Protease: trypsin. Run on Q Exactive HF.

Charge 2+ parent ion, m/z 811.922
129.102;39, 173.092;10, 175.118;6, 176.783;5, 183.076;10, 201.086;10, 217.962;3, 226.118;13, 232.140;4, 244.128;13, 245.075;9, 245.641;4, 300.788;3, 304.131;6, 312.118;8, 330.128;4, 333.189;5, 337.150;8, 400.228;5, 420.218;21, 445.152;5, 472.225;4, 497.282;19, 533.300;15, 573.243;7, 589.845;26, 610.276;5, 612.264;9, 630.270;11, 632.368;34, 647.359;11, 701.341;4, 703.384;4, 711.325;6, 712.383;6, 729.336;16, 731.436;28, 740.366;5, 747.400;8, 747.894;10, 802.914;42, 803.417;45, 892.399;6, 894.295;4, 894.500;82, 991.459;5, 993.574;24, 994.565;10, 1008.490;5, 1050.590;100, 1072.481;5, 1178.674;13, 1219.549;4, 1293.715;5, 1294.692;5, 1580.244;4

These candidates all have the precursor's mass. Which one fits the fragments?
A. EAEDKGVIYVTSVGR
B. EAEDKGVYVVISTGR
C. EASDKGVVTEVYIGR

EAEDKGVYVVISTGR, listed as B.

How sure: 99%
Explained peaks:
y1 175.118
y2 232.140
y3 333.189
y4 420.218
y5 533.300
y6 632.368
y7 731.436
y8 894.500
y9 993.574
y9^2+ 497.282
y10 1050.590
y11 1178.674
y11^2+ 589.845
y12 1293.715
y12^2+ 647.359
y14^2+ 747.400
b2 201.086
b3 330.128
b4 445.152
b5 573.243
b6 630.270
b7 729.336
b8 892.399
b9 991.459
b2-H2O 183.076
b3-H2O 312.118
b6-H2O 612.264
b7-H2O 711.325
a2 173.092
a7 701.341
precursor-H2O^2+ 802.914
int(DK) 244.128
int(ED) 245.075
precursor-H2O^2+ iso1 803.417
Another precursor seems to contribute: TAMVFGQM[Oxidation]NEPPGAR, 2+, precursor 811.37. Ions: b3 304.131, y4 400.228, y7 740.366, y10 1072.481, y11 1219.549